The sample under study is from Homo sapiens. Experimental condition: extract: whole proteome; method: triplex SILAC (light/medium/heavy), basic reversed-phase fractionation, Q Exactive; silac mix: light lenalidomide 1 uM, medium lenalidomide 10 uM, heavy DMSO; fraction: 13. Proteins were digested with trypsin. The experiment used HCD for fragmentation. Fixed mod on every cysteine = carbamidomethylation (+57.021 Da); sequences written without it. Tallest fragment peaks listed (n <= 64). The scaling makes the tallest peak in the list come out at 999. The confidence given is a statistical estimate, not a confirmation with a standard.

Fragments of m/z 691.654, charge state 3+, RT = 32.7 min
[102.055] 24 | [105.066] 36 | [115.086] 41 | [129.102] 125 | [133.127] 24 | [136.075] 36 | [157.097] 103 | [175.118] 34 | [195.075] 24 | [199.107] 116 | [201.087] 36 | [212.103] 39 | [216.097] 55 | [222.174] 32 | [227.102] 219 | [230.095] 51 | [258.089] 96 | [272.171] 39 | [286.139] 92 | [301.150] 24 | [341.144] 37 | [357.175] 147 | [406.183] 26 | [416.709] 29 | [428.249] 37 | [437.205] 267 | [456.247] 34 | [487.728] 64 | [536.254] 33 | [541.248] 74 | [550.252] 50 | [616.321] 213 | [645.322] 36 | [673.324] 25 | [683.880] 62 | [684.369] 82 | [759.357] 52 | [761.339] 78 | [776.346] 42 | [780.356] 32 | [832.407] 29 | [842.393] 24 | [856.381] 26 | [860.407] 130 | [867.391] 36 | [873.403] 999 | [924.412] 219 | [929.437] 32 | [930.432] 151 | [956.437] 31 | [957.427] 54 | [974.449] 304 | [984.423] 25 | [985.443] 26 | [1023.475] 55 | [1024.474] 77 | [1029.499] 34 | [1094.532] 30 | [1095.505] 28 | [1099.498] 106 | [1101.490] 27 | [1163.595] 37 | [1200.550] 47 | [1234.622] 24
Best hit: SQDKTSGGVNPEPCPICAR
Confidence: very strong
Chemical formula: C83H137N27O31S2
Calculated monoisotopic mass: 2071.9415 Da
Explained intensity: 68%
Bonds covered: 10 of 18
From protein: E3 ubiquitin-protein ligase SHPRH (SHPRH, Q149N8)
Protein positions: 1419-1437
Taxon: Homo sapiens
Neutral mass: 2071.940 Da
Order not fixed by the main ion series: S1-Q2, D3-G8, P15-I16, C17-A18
Annotation: 102.055 is immonium E, 129.102 is internal-GV-CO, 157.097 is internal-GV, 175.118 is y1+, 199.107 is internal-PE-CO, 212.103 is internal-NP, 216.097 is b2+, 227.102 is internal-PE, 230.095 is internal-PC-CO, 258.089 is internal-PC, 301.150 is internal-SGGV, 341.144 is internal-NPE, 406.183 is y3+, 437.205 is y7++, 487.728 is b10++, 536.254 is b11++, 541.248 is y9-H2O++, 550.252 is y9++, 616.321 is y5+, 761.339 is b8+, 776.346 is y6+, 832.407 is a9+, 842.393 is b9-H2O+, 856.381 is y7-NH3+, 860.407 is b9+, 873.403 is y7+, 929.437 is y17++, 956.437 is b10-H2O+, 957.427 is b10-NH3+, 974.449 is b10+, 1099.498 is y9+, 1200.550 is b12+